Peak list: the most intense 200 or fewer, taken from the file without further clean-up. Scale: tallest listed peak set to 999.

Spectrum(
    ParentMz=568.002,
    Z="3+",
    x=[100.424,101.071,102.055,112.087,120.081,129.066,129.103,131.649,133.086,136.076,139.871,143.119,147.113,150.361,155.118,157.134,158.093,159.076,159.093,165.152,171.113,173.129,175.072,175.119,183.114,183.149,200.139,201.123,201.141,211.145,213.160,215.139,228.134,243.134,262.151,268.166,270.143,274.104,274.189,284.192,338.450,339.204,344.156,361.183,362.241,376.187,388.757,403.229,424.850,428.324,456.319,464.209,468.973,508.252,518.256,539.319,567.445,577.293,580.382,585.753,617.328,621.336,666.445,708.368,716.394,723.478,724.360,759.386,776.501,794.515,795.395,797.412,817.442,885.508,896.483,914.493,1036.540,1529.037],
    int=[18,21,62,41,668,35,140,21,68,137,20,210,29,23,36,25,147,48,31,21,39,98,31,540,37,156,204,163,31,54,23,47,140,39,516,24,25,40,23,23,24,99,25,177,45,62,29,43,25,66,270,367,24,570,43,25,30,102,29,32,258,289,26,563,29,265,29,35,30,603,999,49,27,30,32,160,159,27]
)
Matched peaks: y1+ (175.119), y3+ (361.183), y4+ (508.252), y5+ (621.336), y6+ (708.368), y7+ (795.395), y10+ (1036.540), b4+ (456.319), b7+ (723.478), b7++ (362.241), b8+ (794.515), y1-NH3+ (158.093), y3-NH3+ (344.156), b8-H2O+ (776.501), b8-H2O++ (388.757), a4+ (428.324), internal GA-CO (101.071), internal GA (129.066), internal IG-CO (143.119), internal IG (171.113), internal IS-CO (173.129), internal SS (175.072), internal IS-H2O (183.114), internal IP-CO (183.149), internal IS (201.123), internal IP (211.145), internal IT (215.139), internal PIG (268.166), internal PIGA (339.204), internal PIGAIS (539.319), R-NH3 immonium (112.087), F immonium (120.081)
Likeliest peptide: KITIPIGAISSLFADR
Match probability: 0.99
Chemical formula: C78H132N20O22; Explained intensity: 67%; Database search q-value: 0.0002; Protein: Prolyl endopeptidase (Tb10.6k15.2520, Q38AG2); Position in protein: 370-385; Organism: Trypanosoma brucei

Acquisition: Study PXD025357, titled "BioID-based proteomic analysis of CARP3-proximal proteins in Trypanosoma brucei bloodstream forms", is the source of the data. The sample was prepared from Trypanosoma brucei. Conditions of this sample: material: cells; time: bloodstream form. Digestion: trypsin. Data acquired on Q Exactive. Where isotope peaks gave a fragment's charge, it was converted to its singly charged m/z.